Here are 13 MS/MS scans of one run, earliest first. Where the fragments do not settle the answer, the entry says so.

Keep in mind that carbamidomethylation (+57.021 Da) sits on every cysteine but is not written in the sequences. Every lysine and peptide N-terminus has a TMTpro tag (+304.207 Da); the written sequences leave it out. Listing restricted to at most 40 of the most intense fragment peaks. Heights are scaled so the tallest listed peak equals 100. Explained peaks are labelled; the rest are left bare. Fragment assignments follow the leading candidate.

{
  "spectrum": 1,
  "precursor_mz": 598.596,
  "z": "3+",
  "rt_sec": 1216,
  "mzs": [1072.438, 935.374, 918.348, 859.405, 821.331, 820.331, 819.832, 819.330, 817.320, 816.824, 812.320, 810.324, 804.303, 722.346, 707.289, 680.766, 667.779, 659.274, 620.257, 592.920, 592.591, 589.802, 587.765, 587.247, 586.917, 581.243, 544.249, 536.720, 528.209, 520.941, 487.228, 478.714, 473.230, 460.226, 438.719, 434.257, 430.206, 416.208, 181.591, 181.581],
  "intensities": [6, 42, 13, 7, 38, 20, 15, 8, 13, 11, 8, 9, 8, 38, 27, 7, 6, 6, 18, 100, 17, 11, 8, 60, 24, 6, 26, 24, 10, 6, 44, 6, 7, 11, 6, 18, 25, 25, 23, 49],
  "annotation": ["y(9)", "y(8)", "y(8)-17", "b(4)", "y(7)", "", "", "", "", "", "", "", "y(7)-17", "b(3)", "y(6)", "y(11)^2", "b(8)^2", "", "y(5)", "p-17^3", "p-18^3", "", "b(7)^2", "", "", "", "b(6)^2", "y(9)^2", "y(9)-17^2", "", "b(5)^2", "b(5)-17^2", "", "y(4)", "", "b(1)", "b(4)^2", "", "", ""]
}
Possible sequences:
  ECQHNNSCGNNR (prob. 99%)
Intensity explained: 62%

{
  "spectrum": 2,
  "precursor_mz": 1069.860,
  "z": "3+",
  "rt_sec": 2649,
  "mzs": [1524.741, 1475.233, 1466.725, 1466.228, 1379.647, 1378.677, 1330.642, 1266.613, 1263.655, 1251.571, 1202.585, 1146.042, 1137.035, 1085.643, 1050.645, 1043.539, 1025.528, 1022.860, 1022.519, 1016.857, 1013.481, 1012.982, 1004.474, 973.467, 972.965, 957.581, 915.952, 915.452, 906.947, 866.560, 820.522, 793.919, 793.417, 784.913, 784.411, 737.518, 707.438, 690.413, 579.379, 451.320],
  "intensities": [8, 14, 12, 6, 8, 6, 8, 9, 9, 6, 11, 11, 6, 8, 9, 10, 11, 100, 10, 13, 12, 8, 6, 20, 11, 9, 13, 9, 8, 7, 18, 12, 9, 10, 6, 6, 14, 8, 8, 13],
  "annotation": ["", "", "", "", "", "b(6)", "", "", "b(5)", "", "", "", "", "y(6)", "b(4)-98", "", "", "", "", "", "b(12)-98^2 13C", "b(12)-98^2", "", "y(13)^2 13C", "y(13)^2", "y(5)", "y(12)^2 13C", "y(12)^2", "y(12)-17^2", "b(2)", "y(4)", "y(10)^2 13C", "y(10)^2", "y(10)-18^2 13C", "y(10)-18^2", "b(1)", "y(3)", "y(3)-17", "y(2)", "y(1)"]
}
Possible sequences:
  KET[Phospho]TDDEDEQQDQHLQQK (prob. 55%)
  KETT[Phospho]DDEDEQQDQHLQQK (prob. 45%)
The site of the modification is ambiguous.

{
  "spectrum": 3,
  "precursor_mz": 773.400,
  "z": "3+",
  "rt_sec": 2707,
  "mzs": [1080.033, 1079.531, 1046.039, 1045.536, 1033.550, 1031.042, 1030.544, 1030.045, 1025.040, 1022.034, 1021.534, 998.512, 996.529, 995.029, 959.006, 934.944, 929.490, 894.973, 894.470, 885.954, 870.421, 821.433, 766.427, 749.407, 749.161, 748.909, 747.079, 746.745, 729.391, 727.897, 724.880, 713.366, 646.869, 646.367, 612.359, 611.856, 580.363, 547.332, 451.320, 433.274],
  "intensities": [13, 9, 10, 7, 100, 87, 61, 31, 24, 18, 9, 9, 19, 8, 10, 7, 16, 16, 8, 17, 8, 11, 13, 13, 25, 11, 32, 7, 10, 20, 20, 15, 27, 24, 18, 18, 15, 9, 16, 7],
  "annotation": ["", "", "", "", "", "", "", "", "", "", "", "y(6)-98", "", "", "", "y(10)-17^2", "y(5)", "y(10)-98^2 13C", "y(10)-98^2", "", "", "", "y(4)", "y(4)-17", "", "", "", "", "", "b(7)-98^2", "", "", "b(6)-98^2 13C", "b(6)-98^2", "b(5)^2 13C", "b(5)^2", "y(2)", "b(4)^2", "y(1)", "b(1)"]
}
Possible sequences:
  QNNKES[Phospho]YGEEK (prob. 99%)
Intensity explained: 30%

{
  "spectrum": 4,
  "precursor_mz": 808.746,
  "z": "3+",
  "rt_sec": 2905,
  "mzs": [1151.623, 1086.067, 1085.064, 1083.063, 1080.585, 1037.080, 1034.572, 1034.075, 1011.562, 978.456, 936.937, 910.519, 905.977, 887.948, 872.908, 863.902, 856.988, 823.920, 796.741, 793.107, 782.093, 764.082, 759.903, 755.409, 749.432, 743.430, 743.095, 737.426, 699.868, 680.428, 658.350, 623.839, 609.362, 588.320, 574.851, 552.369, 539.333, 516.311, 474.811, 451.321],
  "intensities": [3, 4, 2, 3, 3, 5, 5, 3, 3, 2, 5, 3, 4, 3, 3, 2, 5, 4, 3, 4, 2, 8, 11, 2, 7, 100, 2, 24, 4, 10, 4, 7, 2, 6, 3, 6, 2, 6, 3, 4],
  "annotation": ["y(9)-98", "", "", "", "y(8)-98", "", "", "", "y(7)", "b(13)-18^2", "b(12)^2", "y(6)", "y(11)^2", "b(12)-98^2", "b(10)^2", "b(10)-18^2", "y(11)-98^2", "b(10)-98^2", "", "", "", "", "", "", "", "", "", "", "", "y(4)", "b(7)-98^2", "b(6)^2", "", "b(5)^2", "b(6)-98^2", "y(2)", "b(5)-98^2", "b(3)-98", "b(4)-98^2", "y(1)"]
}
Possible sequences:
  GAT[Phospho]KEAS[Phospho]TTEGATK (prob. 98%)
Intensity explained: 32%

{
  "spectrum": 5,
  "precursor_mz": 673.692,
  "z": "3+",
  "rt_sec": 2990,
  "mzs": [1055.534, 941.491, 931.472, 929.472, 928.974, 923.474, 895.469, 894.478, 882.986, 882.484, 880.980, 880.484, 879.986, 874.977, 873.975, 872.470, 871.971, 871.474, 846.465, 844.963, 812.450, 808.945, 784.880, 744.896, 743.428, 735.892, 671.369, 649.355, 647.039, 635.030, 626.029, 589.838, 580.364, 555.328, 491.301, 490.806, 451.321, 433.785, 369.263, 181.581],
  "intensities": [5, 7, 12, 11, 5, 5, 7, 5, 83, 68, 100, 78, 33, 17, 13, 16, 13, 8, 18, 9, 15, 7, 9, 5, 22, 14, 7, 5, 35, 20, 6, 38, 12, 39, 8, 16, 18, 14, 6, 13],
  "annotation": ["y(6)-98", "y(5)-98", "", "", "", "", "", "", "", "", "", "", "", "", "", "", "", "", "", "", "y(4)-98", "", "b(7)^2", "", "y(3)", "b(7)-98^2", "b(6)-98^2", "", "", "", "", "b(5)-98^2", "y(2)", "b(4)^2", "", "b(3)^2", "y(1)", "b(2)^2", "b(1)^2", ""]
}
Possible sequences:
  KENES[Phospho]YEK (prob. 99%)
Intensity explained: 27%

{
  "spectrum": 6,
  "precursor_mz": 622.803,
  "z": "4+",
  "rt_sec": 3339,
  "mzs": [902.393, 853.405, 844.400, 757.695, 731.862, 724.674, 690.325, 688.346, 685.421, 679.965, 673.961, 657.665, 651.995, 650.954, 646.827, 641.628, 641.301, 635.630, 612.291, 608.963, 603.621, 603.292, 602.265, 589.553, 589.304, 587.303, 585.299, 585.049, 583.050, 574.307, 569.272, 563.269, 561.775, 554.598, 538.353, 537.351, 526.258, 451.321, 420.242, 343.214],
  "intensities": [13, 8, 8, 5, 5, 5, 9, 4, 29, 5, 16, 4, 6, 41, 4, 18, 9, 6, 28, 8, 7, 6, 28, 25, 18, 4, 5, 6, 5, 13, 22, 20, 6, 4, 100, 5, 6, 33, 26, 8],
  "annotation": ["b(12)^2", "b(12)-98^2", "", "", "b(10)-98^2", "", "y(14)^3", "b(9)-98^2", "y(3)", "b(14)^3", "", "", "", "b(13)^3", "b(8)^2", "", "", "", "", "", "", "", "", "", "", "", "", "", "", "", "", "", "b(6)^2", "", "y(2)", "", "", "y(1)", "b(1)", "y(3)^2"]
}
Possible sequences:
  DYHQHHLGT[Phospho]SNEFSK (prob. 70%)
  DYHQHHLGTS[Phospho]NEFSK (prob. 30%)
The site of the modification is ambiguous.

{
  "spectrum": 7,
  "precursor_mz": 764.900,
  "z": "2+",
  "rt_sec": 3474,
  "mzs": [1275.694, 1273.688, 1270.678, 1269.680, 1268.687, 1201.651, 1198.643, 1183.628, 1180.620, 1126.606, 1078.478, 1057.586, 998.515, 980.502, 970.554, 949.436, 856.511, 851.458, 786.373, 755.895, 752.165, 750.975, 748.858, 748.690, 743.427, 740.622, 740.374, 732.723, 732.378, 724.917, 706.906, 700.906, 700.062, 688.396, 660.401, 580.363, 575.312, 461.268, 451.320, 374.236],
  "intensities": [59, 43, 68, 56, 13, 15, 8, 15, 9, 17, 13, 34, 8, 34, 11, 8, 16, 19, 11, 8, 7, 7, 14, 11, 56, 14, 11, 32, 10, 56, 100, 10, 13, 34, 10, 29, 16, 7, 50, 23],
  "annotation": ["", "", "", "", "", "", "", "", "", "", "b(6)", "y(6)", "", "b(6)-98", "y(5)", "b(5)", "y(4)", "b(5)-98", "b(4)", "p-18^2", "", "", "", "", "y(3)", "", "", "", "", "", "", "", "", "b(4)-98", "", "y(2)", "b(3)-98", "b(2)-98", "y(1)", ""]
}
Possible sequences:
  S[Phospho]SNIYEK (prob. 98%)
Intensity explained: 36%

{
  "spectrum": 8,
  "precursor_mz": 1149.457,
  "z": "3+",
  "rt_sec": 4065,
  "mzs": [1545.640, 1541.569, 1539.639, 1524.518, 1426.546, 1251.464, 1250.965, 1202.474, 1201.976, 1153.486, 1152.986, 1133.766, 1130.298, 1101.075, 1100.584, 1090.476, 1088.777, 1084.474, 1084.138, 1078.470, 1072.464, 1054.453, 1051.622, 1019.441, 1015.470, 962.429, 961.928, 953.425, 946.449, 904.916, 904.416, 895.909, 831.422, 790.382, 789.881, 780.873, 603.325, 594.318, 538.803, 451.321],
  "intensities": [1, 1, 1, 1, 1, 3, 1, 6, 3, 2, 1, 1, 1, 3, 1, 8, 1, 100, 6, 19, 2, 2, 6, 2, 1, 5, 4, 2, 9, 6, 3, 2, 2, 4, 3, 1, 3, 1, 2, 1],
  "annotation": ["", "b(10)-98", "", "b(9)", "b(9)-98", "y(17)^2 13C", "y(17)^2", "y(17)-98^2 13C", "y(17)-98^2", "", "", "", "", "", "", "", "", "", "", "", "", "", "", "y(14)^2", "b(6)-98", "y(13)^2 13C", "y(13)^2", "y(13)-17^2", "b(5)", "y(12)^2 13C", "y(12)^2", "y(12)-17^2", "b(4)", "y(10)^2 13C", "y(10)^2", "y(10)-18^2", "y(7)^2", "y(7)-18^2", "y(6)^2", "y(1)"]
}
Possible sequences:
  SYFEDS[Phospho]ES[Phospho]DDNDEEDEHRNSMK (prob. 90%)
Intensity explained: 30%

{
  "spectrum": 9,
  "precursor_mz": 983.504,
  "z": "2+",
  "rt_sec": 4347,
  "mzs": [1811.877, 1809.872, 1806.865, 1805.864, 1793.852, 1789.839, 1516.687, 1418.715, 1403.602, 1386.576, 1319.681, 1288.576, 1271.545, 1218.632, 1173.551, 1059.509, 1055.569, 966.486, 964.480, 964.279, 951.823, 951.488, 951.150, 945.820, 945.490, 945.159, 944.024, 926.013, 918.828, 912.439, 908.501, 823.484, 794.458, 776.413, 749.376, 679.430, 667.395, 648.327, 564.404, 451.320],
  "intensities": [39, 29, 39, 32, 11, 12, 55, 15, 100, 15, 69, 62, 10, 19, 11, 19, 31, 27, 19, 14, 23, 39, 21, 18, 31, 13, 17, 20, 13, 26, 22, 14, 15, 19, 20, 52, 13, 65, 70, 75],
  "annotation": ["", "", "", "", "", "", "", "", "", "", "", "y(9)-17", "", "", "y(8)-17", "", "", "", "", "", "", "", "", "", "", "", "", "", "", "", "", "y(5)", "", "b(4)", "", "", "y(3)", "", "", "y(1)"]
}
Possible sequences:
  INEDS[Phospho]TVGVTDK (prob. 75%)
  INEDST[Phospho]VGVTDK (prob. 10%)
The site of the modification is ambiguous.
Apparently also in the isolation window: NNDTYFNDDIK (2+, m/z 984.00): y(2) (564.40), b(3) (648.33), y(3) (679.43), b(4) (749.38), y(4) (794.46), y(5) (908.50), b(5) (912.44), y(6) (1055.57), b(6) (1059.51), y(7) (1218.63), y(8) (1319.68), b(9) (1403.60), b(10) (1516.69)

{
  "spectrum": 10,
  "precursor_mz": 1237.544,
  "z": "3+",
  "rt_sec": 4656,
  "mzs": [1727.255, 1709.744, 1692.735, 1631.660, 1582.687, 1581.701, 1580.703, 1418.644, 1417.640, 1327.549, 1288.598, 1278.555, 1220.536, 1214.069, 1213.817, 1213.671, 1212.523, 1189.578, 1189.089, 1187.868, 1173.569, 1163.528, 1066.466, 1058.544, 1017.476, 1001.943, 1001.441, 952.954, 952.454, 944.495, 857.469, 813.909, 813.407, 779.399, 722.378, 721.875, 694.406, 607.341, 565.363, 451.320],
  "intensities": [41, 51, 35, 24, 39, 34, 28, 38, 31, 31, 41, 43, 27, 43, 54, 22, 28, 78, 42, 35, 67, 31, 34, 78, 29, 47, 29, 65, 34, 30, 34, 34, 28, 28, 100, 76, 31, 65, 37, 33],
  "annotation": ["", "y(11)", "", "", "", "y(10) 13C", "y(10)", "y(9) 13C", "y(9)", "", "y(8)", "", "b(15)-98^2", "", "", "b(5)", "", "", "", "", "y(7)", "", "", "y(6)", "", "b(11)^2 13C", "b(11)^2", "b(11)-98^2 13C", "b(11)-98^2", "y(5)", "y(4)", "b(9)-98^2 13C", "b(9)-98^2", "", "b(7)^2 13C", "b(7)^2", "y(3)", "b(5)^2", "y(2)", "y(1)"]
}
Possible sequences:
  MKTEDNDNS[Phospho]YDEYEDDNSYENK (prob. 99%)
Intensity explained: 63%

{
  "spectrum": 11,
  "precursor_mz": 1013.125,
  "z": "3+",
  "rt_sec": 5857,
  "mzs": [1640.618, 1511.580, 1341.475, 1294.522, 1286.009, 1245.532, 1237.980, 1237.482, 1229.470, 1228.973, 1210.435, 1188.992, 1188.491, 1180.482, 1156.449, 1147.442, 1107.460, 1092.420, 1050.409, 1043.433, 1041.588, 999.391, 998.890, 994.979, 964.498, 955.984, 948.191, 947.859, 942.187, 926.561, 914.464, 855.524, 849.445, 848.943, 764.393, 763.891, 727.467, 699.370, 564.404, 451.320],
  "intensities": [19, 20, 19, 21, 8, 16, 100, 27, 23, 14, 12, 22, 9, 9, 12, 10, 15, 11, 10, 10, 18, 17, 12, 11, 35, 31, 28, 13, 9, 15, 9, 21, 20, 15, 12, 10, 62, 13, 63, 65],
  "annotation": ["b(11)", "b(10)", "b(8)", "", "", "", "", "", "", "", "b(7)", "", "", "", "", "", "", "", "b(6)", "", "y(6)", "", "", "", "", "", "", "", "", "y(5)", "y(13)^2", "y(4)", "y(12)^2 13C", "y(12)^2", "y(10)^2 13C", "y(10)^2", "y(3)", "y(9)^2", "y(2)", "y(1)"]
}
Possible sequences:
  GY[Phospho]ESDNCMGLENNQDAQYLK (prob. 90%)
  GYES[Phospho]DNCMGLENNQDAQYLK (prob. 5%)
The site of the modification is ambiguous.
Intensity explained: 46%

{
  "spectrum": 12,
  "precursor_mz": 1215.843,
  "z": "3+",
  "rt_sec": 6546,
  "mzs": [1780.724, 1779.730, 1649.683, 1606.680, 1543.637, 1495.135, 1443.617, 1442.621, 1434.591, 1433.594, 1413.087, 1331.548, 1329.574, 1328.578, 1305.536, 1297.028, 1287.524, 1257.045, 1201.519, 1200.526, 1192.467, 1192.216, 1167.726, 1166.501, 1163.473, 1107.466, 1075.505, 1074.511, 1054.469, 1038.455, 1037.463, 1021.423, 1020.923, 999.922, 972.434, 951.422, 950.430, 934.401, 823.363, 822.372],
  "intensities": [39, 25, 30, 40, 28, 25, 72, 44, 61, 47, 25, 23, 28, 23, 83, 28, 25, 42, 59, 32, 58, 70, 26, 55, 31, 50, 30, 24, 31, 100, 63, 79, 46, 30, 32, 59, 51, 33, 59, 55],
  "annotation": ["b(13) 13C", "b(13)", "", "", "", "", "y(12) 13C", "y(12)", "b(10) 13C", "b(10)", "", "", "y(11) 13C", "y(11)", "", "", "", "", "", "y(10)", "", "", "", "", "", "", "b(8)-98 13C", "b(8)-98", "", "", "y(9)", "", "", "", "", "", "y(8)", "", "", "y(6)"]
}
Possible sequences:
  SQNNAS[Phospho]GENFSQMNFYNQYSGANFEQER (prob. 70%)
  S[Phospho]QNNASGENFSQMNFYNQYSGANFEQER (prob. 20%)
The site of the modification is ambiguous.

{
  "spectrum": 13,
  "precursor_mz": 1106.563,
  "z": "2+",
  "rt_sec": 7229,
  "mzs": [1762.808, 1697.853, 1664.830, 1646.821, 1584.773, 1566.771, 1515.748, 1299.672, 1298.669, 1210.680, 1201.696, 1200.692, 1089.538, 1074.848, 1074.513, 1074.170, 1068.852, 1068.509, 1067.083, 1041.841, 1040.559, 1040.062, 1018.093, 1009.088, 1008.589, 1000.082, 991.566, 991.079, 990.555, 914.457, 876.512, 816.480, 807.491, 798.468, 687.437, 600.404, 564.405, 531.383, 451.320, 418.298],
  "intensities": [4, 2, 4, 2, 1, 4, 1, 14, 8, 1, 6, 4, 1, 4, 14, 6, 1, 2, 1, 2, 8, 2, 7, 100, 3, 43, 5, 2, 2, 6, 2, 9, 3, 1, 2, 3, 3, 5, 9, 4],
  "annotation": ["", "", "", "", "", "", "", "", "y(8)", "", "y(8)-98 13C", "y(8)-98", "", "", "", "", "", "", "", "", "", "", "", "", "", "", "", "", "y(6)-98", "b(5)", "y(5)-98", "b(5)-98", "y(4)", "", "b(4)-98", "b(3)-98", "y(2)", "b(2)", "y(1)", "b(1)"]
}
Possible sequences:
  LLS[Phospho]SEPINS[Phospho]NEIK (prob. 60%)
  LLSS[Phospho]EPINS[Phospho]NEIK (prob. 35%)
The site of the modification is ambiguous.

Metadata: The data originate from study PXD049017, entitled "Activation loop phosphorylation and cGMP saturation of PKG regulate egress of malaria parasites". The analysed material came from Plasmodium falciparum 3D7. Sample conditions: strain: 3D7; material: schizonts; treatment: compound 2 for 2 h then washout for 15 min; extract: phosphopeptides (SMOAC TiO2 and Fe-NTA), high pH reversed-phase fraction; tmt mix: PKG-GFP control, pkg T695A and pkg T695E lines (rapamycin treated), 3 biological x 2 technical replicates; fraction: 4. The digesting enzyme was trypsin. Fragmentation by CID; spectra measured on Orbitrap Eclipse.